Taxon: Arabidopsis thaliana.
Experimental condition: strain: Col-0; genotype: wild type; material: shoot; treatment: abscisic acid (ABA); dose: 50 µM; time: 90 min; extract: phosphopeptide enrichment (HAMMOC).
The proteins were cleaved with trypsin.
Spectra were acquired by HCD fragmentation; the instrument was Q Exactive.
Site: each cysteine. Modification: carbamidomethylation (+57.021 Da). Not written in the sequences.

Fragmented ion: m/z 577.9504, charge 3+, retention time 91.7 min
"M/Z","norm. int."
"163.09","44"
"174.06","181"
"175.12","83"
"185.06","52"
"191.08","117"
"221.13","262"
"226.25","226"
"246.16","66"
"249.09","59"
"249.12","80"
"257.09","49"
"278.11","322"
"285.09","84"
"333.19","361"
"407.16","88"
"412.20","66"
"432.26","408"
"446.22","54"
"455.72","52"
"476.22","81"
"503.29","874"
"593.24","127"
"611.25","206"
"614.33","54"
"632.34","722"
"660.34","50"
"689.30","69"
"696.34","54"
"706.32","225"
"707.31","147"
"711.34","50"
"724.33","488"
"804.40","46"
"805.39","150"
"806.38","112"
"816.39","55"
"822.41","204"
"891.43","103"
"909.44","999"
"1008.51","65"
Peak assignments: 175.12 is y1, 246.16 is y2, 333.19 is y3, 432.26 is y4, 503.29 is y5, 632.34 is y6, 822.41 is y7, 909.44 is y8, 1008.51 is y9, 249.12 is b2, 611.25 is b5, 724.33 is b6, 614.33 is y6-H2O, 804.40 is y7-H2O, 891.43 is y8-H2O, 446.22 is y8-H2O++, 660.34 is y12-NH3++, 593.24 is b5-H2O, 706.32 is b6-H2O, 707.31 is b6-NH3, 805.39 is b7-H2O, 806.38 is b7-NH3, 221.13 is a2, 696.34 is a6, 249.09 is internal-M[Oxidation]T, 278.11 is internal-SW[Trp->Kynurenin], 407.16 is internal-SW[Trp->Kynurenin]E, 476.22 is internal-M[Oxidation]TNL
Proposed peptide: TFM[Oxidation]TNLVSW[Trp->Kynurenin]EAVSAR
P(correct): 90%
Chemical formula: C75H118N20O25S
Calculated monoisotopic mass: 1730.8298 Da
Error: -0.2 ppm
Backbone bonds with an ion: 11 of 14
Source protein: Superoxide dismutase [Fe] 1, chloroplastic (FSD1, P21276)
Residues: 189-203
Organism: Arabidopsis thaliana
Stretches of unproven order: T1-F2, M3-N5